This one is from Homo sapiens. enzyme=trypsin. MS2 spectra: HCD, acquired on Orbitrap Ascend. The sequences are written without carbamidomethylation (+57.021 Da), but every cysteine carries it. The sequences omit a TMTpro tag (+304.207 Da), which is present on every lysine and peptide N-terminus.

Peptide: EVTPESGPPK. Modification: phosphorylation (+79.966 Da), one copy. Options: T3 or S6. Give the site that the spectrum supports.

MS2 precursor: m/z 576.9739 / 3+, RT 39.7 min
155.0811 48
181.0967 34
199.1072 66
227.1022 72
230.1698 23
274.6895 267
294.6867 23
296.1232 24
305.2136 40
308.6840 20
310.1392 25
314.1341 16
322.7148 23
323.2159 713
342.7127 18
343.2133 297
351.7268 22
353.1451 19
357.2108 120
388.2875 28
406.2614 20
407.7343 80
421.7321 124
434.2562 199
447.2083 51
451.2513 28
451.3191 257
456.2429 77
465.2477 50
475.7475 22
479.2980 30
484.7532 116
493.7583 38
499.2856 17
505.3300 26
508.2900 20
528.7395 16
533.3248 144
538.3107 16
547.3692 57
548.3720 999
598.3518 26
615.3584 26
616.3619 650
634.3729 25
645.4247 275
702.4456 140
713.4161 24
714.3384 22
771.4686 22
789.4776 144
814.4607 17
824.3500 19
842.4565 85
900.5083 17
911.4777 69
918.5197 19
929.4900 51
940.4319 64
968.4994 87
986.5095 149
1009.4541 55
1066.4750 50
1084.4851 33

For b3 at 714.3384, y5 at 789.4776 and b5 at 940.4319, T3 gives a match and placement on S6 gives none. The site turns out to be T3: EVT[+79.9663]PESGPPK.

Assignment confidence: firm
Peak identities: 155.0811 int GP, 199.1072 int PE-CO, 227.1022 int PE, 274.6895 y2^2, 296.1232 int PES-H2O, 305.2136 cleaved tag, 314.1341 int PES, 323.2159 y3^2, 343.2133 y4-NH3^2, 351.7268 y4^2, 406.2614 a1, 434.2562 b1, 451.2513 y6-NH3^2, 451.3191 y1, 499.2856 y7-H2O^2, 505.3300 a2, 508.2900 y7^2, 533.3248 b2, 548.3720 y2, 616.3619 b3-H3PO4, 645.4247 y3, 702.4456 y4, 713.4161 b4-H3PO4, 714.3384 b3, 771.4686 y5-H2O, 789.4776 y5, 842.4565 b5-H3PO4, 900.5083 y6-H2O, 918.5197 y6, 929.4900 b6-H3PO4, 940.4319 b5, 986.5095 b7-H3PO4, 1009.4541 b6-H2O, 1066.4750 b7-H2O, 1084.4851 b7